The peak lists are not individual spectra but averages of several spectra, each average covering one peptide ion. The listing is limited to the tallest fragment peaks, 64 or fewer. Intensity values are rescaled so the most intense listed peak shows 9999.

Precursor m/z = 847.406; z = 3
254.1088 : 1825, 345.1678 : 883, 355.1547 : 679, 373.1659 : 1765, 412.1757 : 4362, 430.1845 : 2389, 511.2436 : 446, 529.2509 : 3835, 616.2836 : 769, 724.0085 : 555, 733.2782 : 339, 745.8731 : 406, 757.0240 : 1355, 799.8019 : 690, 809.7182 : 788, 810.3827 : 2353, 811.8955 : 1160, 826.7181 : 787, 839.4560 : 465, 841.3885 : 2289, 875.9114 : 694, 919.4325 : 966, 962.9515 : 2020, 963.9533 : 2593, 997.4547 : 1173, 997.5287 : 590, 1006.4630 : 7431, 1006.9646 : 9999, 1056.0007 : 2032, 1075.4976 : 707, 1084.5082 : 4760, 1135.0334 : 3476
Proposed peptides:
1. (+42.01)-ASATGVSSSEMAVDHATGPGAVDKPR	90%
Mods: acetylation on the N-terminus; Elemental formula: C104H170N32O40S; Monoisotopic mass: 2539.1973 Da; Stretches of unproven order: S2-A3, E10-M11, A12-A16, T17-G18, P19-K24, P25-R26
Assignments: 254.11: b3-H2O; 345.17: a4; 355.15: b4-H2O; 373.17: b4; 412.18: b5-H2O; 430.18: b5; 511.24: b6-H2O; 529.25: b6; 616.28: b7; 745.87: y15^2; 757.02: y23^3; 809.72: y25^3; 839.46: y8; 841.39: parent-H2O^3; 875.91: y17^2; 919.43: y18^2; 962.95: y19^2; 997.45: y20-H2O^2; 997.53: y10; 1006.46: y20^2; 1006.96: y20^2 13C; 1056.00: y21^2; 1075.50: y22-H2O^2; 1084.51: y22^2; 1135.03: b24^2

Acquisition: The origin of the sample is Zea mays. Fragmentation used: CID.